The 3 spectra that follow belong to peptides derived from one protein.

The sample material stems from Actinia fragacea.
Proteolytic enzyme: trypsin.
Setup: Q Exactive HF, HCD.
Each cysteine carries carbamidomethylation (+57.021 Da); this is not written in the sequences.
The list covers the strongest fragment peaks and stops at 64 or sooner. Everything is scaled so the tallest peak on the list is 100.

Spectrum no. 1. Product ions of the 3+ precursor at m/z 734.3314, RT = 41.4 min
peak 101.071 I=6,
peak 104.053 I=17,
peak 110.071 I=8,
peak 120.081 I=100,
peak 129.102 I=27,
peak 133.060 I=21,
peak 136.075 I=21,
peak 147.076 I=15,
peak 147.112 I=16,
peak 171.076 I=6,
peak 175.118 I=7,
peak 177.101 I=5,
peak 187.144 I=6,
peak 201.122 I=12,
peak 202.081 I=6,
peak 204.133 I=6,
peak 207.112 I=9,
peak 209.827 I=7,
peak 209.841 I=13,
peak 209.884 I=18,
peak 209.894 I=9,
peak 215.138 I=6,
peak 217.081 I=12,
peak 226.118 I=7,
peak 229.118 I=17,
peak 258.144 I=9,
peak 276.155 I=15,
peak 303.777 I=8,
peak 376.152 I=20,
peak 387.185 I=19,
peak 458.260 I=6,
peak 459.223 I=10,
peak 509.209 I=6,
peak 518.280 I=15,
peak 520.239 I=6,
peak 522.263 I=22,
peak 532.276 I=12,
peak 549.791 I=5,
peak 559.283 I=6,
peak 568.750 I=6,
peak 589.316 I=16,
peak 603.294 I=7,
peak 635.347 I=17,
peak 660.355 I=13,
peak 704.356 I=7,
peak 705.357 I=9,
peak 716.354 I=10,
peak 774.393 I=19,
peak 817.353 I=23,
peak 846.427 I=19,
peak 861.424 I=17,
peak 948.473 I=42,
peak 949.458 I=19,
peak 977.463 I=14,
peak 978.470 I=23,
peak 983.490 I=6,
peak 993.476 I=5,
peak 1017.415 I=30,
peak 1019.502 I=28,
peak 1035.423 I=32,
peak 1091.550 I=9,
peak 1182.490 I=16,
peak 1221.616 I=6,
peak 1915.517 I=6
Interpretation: KTIDDEDMSFASSNAALEQ[+0.9840]K
Est. probability: 99%
Peak assignments:
y1: 147.112
y2: 276.155
y4: 518.280
y5: 589.316
y6: 660.355
y7: 774.393
y8: 861.424
y10: 1019.502
b4: 458.260
b7: 817.353
b9: 1035.423
b10: 1182.490
y1-H2O: 129.102
y2-H2O: 258.144
y3-H2O: 387.185
b9-H2O: 1017.415
b9-H2O²⁺: 509.209
TI-CO internal: 187.144
ID-CO internal: 201.122
SN internal: 202.081
TI internal: 215.138
ID internal: 229.118
imm M: 104.053
imm F: 120.081

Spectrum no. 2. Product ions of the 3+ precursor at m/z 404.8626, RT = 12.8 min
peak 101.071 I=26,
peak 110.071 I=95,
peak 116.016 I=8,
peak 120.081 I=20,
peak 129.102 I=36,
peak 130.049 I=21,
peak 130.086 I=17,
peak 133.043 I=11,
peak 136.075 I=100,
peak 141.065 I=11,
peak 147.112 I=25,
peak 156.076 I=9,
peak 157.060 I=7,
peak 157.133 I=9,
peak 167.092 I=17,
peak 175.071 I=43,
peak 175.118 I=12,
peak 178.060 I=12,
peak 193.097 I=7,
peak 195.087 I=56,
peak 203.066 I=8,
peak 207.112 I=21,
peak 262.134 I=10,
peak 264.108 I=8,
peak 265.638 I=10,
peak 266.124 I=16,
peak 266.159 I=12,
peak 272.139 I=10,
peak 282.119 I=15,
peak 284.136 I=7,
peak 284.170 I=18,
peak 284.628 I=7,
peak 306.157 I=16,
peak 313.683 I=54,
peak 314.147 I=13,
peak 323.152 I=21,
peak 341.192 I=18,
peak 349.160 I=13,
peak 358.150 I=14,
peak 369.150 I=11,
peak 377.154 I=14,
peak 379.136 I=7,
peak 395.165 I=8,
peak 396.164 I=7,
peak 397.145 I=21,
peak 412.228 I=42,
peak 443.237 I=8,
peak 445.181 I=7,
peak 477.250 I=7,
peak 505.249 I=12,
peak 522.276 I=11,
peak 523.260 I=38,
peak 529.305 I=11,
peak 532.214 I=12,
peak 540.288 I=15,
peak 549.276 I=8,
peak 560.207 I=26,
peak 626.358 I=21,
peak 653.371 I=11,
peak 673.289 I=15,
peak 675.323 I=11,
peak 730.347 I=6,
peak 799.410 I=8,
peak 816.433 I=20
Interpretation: DSGHYIQAGHK
Est. probability: 99%
Peak assignments:
y1: 147.112
y2: 284.170
y3: 341.192
y4: 412.228
y5: 540.288
y6: 653.371
y7: 816.433
y8²⁺: 477.250
y10²⁺: 549.276
b2: 203.066
b4: 397.145
b5: 560.207
b6: 673.289
y1-H2O: 129.102
y1-NH3: 130.086
y2-H2O: 266.159
y5-NH3: 523.260
y5-NH3²⁺: 262.134
y7-NH3: 799.410
b4-H2O: 379.136
a2: 175.071
a4: 369.150
a5: 532.214
GH-CO internal: 167.092
GH internal: 195.087
SGH-H2O internal: 264.108
AGH internal: 266.124
SGH internal: 282.119
GHY internal: 358.150
SGHY internal: 445.181
imm Q: 101.071
imm H: 110.071
imm Y: 136.075

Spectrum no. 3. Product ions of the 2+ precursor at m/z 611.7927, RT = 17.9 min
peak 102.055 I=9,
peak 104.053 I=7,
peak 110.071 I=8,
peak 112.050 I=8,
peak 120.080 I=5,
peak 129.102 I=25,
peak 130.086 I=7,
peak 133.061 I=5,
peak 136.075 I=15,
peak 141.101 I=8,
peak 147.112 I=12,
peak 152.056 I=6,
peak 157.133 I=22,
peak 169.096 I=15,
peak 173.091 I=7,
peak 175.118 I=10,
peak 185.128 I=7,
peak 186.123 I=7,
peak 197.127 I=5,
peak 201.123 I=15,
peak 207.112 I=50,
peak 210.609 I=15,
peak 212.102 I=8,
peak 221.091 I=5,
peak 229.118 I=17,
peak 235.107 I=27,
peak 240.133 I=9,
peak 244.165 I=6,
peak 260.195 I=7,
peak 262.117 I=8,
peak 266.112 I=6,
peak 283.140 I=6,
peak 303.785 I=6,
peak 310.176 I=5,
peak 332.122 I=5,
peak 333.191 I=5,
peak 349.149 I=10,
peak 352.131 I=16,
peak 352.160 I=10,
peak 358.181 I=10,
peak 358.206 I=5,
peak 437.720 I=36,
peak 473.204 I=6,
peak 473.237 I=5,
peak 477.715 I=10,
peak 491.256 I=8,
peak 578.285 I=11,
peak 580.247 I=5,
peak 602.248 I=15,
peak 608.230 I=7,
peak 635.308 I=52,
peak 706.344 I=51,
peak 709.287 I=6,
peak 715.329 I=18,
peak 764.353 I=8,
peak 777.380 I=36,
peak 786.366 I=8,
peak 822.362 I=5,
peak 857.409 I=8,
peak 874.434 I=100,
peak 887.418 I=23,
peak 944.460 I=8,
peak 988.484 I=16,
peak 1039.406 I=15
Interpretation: SFNPAAGSSSAAR
Est. probability: 99%
Peak assignments:
y1: 175.118
y5: 491.256
y6: 578.285
y7: 635.308
y8: 706.344
y9: 777.380
y10: 874.434
y10²⁺: 437.720
y11: 988.484
b2: 235.107
b3: 349.149
y10-NH3: 857.409
b3-NH3: 332.122
a2: 207.112
PA-CO internal: 141.101
PA internal: 169.096
NP internal: 212.102
PAA internal: 240.133
FN internal: 262.117
NPA internal: 283.140
imm F: 120.080

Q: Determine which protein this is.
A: Uncharacterized protein LOC116287130 isoform X1 (LOC116287130, A0A6P8HAV6, Actinia tenebrosa).

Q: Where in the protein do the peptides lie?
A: SFNPAAGSSSAAR (308-320), DSGHYIQAGHK (548-558), KTIDDEDMSFASSNAALEQK (788-807).

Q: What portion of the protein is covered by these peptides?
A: Residue count: 44 covered of 892 total (5%).